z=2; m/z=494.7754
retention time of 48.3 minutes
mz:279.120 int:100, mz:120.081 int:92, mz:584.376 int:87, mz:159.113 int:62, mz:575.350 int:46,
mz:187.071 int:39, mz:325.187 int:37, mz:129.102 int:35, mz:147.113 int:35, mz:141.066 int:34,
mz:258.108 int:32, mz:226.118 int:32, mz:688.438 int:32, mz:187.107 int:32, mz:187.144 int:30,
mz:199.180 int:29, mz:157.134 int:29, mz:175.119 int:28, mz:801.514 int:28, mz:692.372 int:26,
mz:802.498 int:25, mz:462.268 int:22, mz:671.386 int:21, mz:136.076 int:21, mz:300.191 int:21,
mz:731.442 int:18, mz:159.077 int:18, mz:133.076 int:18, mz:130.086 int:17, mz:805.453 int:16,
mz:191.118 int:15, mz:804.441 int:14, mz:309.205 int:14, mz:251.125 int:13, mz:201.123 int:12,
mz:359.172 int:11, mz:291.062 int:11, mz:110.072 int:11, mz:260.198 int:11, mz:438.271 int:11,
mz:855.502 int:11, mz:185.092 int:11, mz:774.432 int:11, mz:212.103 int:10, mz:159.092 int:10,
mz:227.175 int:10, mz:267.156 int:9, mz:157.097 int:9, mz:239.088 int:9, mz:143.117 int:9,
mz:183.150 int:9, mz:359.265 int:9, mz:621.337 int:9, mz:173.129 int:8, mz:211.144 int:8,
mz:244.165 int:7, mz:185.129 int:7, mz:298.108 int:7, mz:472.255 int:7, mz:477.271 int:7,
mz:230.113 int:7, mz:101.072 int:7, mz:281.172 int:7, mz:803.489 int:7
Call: ADAFPQVLK - confident, 99%
PTMs: none
Molecular formula: C46H73N11O13
Monoisotopic mass: 987.5389 Da
Mass error: -2.7 ppm
Backbone bonds with an ion: 7 of 8
Taxon: Mus musculus
Residues whose order the peaks leave open: A1-D2
Interpreted peaks: {"101.072": "immonium Q", "120.081": "immonium F", "129.102": "y1-H2O", "130.086": "y1-NH3", "147.113": "y1", "159.077": "a2", "187.071": "b2", "230.113": "a3", "244.165": "y4 2+", "258.108": "b3", "260.198": "y2", "325.187": "int. PQV", "359.265": "y3", "438.271": "int. PQVL", "472.255": "int. FPQV", "584.376": "y5", "731.442": "y6"}
Further peaks fit a co-eluting peptide: SVILISTVR, charge 2, m/z 494.31; its peaks: y1 175.119, b2 187.107, b3 300.191, y4 462.268, y5 575.350, y6 688.438, y7 801.514

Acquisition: Sample source (organism): Mus musculus. The proteins had been digested by trypsin. Acquired on Q Exactive with HCD.